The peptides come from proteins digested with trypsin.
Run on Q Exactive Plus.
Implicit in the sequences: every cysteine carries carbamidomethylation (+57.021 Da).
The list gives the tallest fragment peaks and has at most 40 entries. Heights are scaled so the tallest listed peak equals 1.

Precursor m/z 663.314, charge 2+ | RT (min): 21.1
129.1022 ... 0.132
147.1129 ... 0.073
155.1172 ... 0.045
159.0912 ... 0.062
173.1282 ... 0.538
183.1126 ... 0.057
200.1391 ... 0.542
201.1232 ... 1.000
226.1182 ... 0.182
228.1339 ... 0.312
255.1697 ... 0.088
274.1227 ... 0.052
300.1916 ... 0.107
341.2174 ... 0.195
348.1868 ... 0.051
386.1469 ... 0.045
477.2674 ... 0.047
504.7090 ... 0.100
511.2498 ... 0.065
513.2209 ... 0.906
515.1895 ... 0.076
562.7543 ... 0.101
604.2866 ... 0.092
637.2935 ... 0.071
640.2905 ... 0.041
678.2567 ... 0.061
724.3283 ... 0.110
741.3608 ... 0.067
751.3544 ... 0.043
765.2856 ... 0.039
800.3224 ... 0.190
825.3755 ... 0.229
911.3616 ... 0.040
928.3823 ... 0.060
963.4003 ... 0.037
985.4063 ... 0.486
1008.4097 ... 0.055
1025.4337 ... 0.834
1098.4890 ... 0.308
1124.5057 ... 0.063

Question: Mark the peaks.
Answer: {"147.1129": "y1 +K", "477.2674": "y5", "637.2935": "y6 +C", "724.3283": "y7 +S", "825.3755": "y8 +T", "985.4063": "y9 +C", "1098.4890": "y10 +L", "228.1339": "b2 +NL", "341.2174": "b3 +L", "129.1022": "y1-H2O", "200.1391": "a2"}

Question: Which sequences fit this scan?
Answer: NLLCTSCGSSVK
Assignment confidence: 99%
Next best: nothing close

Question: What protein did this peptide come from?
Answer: PHD-type domain-containing protein (NEZAVI_LOCUS13360, A0A9P0MVH7), residues 32 to 43.

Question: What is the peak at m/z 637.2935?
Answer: The ion y6 accounts for m/z 637.2935: the last 6 residues (CGSSVK), charge 1+.